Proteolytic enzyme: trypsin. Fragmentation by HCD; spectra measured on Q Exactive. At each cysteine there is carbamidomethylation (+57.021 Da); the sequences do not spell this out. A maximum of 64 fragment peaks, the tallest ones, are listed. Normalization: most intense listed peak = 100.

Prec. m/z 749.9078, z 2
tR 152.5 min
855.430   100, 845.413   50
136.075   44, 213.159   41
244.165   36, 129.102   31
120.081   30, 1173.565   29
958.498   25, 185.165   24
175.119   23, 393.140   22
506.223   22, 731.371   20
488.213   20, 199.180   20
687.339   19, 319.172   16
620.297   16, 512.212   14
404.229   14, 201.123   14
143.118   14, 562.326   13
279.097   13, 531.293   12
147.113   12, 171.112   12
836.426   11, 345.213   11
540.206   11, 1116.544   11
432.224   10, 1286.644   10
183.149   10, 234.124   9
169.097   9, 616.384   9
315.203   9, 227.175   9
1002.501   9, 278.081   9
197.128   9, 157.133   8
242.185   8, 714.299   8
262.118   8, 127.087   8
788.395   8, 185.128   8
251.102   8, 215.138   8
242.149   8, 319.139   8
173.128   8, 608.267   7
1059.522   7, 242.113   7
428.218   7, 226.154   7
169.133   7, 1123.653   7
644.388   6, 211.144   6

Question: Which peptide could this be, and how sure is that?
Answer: {"VLLGGGFPAPVGDGSR": 0.99}

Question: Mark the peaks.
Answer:
175.119,y1 +R
319.172,y3 +GS
687.339,y7
855.430,y9 +PA
428.218,y9++
1002.501,y10 +F
1059.522,y11 +G
1116.544,y12 +G
1173.565,y13 +G
1286.644,y14 +L
213.159,b2 +VL
185.165,a2
262.118,GGF internal
319.139,GGGF internal
120.081,imm F

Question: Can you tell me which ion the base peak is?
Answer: Ion y9 is the peak at m/z 855.430: the last 9 residues (PAPVGDGSR), charge 1+.

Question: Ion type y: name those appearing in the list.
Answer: y1, y3, y7, y9, y10, y11, y12, y13 and y14.

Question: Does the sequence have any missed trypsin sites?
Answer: There are none.

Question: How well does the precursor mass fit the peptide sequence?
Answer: We calculate m/z 749.9043, so the error is +4.7 ppm.